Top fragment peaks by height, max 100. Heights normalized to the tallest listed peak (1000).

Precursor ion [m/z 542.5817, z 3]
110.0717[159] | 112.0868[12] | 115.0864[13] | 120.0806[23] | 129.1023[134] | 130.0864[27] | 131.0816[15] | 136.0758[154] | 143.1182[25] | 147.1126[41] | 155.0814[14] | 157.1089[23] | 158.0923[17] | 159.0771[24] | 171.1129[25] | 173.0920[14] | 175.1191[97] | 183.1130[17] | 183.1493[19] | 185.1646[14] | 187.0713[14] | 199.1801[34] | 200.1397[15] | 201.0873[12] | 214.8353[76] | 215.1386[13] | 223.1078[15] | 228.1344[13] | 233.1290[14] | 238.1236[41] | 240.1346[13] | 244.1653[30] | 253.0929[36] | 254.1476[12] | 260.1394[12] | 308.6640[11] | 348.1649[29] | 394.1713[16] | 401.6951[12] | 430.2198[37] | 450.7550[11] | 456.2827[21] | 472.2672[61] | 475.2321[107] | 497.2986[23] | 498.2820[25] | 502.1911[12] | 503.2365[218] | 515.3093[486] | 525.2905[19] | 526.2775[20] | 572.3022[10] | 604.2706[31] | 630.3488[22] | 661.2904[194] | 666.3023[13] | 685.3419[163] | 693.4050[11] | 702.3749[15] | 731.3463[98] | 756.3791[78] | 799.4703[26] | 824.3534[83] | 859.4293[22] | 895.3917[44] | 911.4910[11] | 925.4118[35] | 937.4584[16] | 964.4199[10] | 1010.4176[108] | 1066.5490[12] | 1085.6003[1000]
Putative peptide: HDLHIS(+27.99)AYGEGNER
Chance of being right: 0.90
PTMs: formylation on S6 | Molecular formula: C68H100N22O25 | Backbone bonds with an ion: 8 of 13 | Protein's organism: Brachypodium distachyon
What each peak is: 503.2365 -> b4+; 661.2904 -> y6+; 110.0717 -> immonium H; 136.0758 -> immonium Y; 1010.4176 -> y9+; 731.3463 -> b6+; 175.1191 -> y1+; 824.3534 -> y7+; 895.3917 -> y8+; 253.0929 -> b2+; 604.2706 -> y5+; 348.1649 -> b3-H2O+; 157.1089 -> y1-H2O+; 158.0923 -> y1-NH3+; 112.0868 -> immonium R-NH3; 401.6951 -> b7++; 308.6640 -> b5++

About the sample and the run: The sample material stems from Brachypodium distachyon. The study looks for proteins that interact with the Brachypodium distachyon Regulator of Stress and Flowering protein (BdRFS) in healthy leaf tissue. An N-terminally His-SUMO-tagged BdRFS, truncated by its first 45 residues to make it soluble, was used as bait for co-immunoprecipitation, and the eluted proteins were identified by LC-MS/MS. Sample details: material: leaf; health: healthy; extract: co-immunoprecipitation eluate, in-gel trypsin digest. Proteolytic enzyme: trypsin. For these measurements the instrument was Q Exactive HF. These are deconvoluted peaks, so an ion of higher charge, the precursor included, can appear at its 1+ m/z.